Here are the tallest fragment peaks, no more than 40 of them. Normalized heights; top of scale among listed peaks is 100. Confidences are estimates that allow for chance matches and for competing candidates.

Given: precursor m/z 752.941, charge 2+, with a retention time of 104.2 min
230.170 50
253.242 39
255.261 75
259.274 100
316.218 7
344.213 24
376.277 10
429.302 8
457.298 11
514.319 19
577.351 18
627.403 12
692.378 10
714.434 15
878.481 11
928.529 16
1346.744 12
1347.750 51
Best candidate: (+229.16)-NLGLSVDNSK(+229.16) (99%)
PTMs: a TMT 6/10/11-plex tag on the N-terminus and a TMT 6/10/11-plex tag on K10
Monoisotopic mass: 1503.8663 Da
Explained intensity: 43%
Cleavages seen: 8 of 9
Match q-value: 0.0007
From protein: Dolichyl-diphosphooligosaccharide--protein glycosyltransferase subunit 2 (MGAL_10B046486, A0A8B6DX16)
Location: 132-141
Taxon: Mytilus galloprovincialis
Precursor neutral mass: 1503.867 Da
Residues whose order the peaks leave open: N8-S9
Peak labels:
m/z 230.170: intact tag
m/z 316.218: a1
m/z 344.213: b1
m/z 376.277: y1
m/z 429.302: a2
m/z 457.298: b2
m/z 514.319: b3
m/z 577.351: y3
m/z 627.403: b4
m/z 692.378: y4
m/z 714.434: b5
m/z 878.481: y6
m/z 928.529: b7

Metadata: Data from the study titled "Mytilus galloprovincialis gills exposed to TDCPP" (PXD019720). In terms of species, the sample is from Mytilus galloprovincialis. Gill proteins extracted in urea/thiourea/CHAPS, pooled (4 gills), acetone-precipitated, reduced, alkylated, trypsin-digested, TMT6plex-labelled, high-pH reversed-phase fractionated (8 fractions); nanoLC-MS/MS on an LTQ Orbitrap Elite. The proteins were cleaved with trypsin. Measurements were performed with LTQ Orbitrap Elite as the instrument.